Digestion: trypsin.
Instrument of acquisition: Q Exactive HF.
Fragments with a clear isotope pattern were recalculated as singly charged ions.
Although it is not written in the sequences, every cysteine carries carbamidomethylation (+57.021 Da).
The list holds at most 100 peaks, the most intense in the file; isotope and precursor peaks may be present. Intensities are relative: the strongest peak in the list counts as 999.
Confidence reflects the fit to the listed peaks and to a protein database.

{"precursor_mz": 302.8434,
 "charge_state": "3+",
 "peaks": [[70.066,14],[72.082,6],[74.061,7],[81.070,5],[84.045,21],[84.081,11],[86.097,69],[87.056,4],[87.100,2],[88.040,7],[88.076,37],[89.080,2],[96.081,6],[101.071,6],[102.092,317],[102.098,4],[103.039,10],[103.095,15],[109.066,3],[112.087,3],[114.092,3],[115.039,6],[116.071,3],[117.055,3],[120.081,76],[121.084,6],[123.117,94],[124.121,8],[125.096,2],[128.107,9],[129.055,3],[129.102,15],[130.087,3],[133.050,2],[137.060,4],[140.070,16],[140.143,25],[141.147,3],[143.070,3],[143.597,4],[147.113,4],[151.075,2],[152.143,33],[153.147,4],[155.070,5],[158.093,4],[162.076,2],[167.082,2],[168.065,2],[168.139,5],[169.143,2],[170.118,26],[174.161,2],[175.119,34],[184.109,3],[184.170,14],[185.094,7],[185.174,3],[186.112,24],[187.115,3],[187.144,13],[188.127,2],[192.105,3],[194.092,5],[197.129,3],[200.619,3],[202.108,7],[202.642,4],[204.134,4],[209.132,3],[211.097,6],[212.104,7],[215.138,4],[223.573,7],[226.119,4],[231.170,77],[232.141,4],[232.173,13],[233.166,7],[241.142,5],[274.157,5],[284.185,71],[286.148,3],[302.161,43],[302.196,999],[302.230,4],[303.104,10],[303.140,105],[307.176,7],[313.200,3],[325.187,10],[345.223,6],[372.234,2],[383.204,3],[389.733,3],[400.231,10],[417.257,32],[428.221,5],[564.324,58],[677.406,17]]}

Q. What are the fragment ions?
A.
175.119	y1
417.257	y3
209.132	y3^2
564.324	y4
677.406	y5
389.733	y6^2
158.093	y1-17
143.597	y2-17^2
400.231	y3-17
200.619	y3-17^2
212.104	b2-18
325.187	b3-18
101.071	a1
74.061	imm T
84.045	imm Q-17
84.081	imm K-17
86.097	imm L/I
87.056	imm N
112.087	imm R-17
120.081	imm F
87.100	imm L/I isotope
121.084	imm F isotope

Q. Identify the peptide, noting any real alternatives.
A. QTLFNKR
Conf.: probable

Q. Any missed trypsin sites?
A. The sequence shows 1: after K6.

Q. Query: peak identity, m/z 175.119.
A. The ion observed at m/z 175.119 is y1. It represents the last residue (R), charge 1+.